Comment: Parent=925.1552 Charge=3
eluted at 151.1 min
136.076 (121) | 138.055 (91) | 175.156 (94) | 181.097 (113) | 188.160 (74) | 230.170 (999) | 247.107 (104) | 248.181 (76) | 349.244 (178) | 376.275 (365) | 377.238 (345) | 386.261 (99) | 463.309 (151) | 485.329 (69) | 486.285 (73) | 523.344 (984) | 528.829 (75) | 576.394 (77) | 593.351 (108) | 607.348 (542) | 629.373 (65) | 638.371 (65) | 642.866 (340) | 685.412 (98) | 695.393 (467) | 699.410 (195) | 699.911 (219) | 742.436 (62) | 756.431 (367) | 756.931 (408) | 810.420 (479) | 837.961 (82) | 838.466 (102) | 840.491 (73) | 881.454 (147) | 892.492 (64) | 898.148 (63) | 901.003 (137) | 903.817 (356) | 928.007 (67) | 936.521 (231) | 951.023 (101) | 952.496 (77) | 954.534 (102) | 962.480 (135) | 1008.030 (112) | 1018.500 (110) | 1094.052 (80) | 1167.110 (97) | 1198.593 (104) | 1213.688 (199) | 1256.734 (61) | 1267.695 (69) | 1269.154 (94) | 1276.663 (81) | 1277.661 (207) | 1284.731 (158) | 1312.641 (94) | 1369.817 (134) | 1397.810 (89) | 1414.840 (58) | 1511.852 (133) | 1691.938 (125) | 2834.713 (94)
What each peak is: 136.076 is immonium Y, 230.170 is cleaved tag, 349.244 is a1+, 376.275 is y1+, 377.238 is b1+, 486.285 is b6++, 523.344 is y2+, 607.348 is b8++, 638.371 is y3+, 642.866 is b9++, 695.393 is y4+, 699.410 is b10++, 699.911 is b10++ 13C, 756.431 is b11++, 756.931 is b11++ 13C, 810.420 is y5+, 837.961 is b12++, 838.466 is b12++ 13C, 840.491 is b5-NH3+, 881.454 is y6+, 903.817 is prec-CH4SO+++, 952.496 is y7+, 954.534 is b6-NH3+, 1198.593 is y9-CH4SO+, 1213.688 is b8+, 1256.734 is a9+, 1267.695 is b9-NH3+, 1284.731 is b9+, 1312.641 is y10-CH4SO+, 1369.817 is a10+, 1397.810 is b10+, 1511.852 is b11+
Top candidate: [TMT6plex]-FPNRLNLEAINYM[Oxidation]AADGDFK[TMT6plex] [firm, 99%]
Modifications: a TMT 6/10/11-plex tag on the N-terminus, oxidation on M13 and a TMT 6/10/11-plex tag on K20
Precursor error: +4.6 ppm
Bonds covered: 14 of 19
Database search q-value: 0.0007
Organism: Homo sapiens
Observed mass: 2772.444 Da

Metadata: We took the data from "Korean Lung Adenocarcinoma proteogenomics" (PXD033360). The biological material was derived from Homo sapiens. Sample details: material: lung tissue; clinical group: never-smoker lung adenocarcinoma without EGFR or ALK alteration; extract: tryptic peptides, high-pH reversed-phase fraction, global proteome; fraction: 12. The digesting enzyme was trypsin. The fragmentation method was HCD, and the measurements were made on Q Exactive.